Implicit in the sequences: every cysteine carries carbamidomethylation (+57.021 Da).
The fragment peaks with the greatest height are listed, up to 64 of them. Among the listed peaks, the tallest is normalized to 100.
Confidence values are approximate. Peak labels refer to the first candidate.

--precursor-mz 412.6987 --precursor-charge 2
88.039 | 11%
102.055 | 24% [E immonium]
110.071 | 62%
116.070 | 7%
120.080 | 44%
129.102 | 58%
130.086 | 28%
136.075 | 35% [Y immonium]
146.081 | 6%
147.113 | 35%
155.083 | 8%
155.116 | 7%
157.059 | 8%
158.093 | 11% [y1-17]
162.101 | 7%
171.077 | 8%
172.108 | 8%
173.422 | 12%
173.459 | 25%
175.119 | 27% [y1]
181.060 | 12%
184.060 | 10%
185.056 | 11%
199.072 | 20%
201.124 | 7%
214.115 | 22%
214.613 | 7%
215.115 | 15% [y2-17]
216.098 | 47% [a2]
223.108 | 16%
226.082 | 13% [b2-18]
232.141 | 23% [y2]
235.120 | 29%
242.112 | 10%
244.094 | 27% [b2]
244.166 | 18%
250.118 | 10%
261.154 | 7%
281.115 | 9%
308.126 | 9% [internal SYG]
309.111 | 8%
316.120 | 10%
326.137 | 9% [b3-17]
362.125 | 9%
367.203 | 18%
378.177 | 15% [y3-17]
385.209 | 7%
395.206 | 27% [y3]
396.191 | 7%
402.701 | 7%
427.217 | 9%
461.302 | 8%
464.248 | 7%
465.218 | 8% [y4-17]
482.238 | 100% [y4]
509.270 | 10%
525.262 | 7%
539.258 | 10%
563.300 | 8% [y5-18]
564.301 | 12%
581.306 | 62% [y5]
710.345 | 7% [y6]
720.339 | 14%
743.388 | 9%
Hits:
* NEVSYGR (confidence 99%)
Mods: none
Calculated mass: 823.3824 Da
Precursor mass error: +0.5 ppm
Bond coverage: 6 of 6
Taxon: Fusobacterium nucleatum
Order not fixed by the main ion series: none

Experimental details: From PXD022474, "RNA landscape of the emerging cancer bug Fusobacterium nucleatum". The sample under study is from Fusobacterium nucleatum subsp. nucleatum ATCC 23726. Sample conditions: strain: ATCC 23726. Protease: trypsin. Fragmentation by HCD; spectra measured on Orbitrap Fusion.